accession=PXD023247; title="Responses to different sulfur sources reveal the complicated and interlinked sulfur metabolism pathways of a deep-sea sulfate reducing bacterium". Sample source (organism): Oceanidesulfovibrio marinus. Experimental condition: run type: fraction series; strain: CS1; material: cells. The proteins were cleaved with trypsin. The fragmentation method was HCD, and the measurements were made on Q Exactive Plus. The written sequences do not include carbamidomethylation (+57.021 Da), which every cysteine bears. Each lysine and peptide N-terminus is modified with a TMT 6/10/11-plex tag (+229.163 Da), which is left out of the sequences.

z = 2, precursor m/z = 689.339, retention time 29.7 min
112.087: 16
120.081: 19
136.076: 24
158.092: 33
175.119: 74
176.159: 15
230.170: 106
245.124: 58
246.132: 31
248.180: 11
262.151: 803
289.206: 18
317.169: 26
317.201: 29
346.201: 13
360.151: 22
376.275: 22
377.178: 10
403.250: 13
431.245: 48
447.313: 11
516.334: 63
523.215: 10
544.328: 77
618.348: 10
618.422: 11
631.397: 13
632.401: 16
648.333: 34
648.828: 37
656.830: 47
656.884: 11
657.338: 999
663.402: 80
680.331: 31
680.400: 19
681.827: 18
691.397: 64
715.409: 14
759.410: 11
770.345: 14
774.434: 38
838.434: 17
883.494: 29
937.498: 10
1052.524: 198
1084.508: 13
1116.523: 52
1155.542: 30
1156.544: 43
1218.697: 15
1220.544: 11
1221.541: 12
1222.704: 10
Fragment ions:
112.087	R-NH3 immonium
120.081	F immonium
136.076	Y immonium
158.092	y1-NH3
175.119	y1
230.170	tag ion
245.124	y2-NH3
262.151	y2
289.206	a1
317.201	b1
360.151	y3-NH3
377.178	y3
403.250	a2
431.245	b2
516.334	a3
523.215	y4-NH3
544.328	b3
657.338	parent-CH4SO^2
663.402	a4
680.331	parent-H2O^2
691.397	b4
770.345	y6-CH4SO
774.434	b5-CH4SO
838.434	b5
937.498	b6-CH4SO
1052.524	b7-CH4SO
1116.523	b7
Plausible peptides: {"SNIFM[Oxidation]YDSR": "99%"}
Bond coverage: 8 of 8
Precursor neutral mass: 1376.663 Da